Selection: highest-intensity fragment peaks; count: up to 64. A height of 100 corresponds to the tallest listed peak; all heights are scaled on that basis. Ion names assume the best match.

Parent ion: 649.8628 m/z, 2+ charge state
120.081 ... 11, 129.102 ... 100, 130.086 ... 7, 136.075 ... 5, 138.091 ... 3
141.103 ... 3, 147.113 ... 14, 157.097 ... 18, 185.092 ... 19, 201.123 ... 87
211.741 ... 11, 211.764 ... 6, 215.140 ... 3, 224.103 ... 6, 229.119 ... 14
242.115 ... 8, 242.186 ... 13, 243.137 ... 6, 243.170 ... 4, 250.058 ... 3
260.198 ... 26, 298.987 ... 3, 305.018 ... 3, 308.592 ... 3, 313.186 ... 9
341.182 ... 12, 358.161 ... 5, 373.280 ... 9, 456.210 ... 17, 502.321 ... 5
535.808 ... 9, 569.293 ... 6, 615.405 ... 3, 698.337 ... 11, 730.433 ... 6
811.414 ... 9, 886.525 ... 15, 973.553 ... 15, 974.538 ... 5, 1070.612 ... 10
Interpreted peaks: 260.198: y2 +KL, 373.280: y3 +I, 502.321: y4 +E, 615.405: y5 +I, 730.433: y6 +D, 886.525: y8 +GV, 973.553: y9 +S, 1070.612: y10 +P, 535.808: y10 2+, 229.119: b2 +DL, 569.293: b6, 242.186: y2-H2O, 243.170: y2-NH3, 201.123: a2, 129.102: GV-CO internal, 157.097: GV internal, 185.092: PS internal, 224.103: PSG-H2O internal, 242.115: PSG internal, 341.182: PSGV internal, 358.161: DIE internal, 456.210: PSGVD internal
Possible peptides:
  DLPSGVDIEIKL [firm]
Modified residues: none
Elemental formula: C58H99N13O20
Mass error: -1.5 ppm
Share of listed intensity explained: 78%
Backbone bonds with an ion: 8 of 11
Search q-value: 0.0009
From protein: Small ribosomal subunit protein uS10 (rpsJ, P21471)
Observed mass: 1297.711 Da
Termini: one end was not made by the enzyme
Order not fixed by the main ion series: D1-L2, G5-V6, K11-L12

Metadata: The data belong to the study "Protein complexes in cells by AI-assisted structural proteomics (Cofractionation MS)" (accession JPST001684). The sample was obtained from Bacillus subtilis subsp. subtilis str. 168. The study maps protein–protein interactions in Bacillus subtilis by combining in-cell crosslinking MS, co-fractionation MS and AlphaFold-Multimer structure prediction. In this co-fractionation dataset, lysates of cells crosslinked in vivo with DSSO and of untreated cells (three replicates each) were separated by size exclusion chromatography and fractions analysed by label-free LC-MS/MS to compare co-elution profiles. The peptides result from digestion with trypsin. Spectrometer: Q Exactive.